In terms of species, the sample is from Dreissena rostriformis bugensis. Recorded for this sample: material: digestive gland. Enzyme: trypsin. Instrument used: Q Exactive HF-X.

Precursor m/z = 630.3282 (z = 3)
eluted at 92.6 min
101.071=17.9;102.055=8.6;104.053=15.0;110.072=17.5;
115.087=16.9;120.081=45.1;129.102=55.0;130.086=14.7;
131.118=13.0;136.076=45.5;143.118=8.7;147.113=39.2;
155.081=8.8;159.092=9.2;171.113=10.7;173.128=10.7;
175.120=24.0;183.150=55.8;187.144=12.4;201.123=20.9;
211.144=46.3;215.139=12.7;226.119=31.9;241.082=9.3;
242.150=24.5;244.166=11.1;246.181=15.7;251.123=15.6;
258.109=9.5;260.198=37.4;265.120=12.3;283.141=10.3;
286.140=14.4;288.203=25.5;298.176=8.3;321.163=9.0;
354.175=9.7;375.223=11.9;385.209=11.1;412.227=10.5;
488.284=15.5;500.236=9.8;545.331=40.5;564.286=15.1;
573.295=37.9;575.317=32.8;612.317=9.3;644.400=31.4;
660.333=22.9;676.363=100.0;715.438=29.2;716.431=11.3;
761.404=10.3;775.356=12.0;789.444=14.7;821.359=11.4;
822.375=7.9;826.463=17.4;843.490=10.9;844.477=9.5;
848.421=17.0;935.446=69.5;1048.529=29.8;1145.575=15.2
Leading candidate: LQEEYTGPQQAVGLDIK
Est. probability: 99%
Monoisotopic mass: 1887.9578 Da; Precursor error: +2.6 ppm; Intensity explained: 33%; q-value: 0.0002
Matched peaks:
y1 +K	147.11
y2 +I	260.20
y3 +D	375.22
y5 +GL	545.33
y6 +V	644.40
y7 +A	715.44
y8 +Q	843.49
b2 +LQ	242.15
b4 +EE	500.24
b7 +YTG	821.36
y1-H2O	129.10
y1-NH3	130.09
y8-NH3	826.46
int(GPQ)	283.14
int(GLD)	286.14
int(PQQ)	354.18
int(VGLD)	385.21
immonium Q	101.07
immonium E	102.06
immonium Y	136.08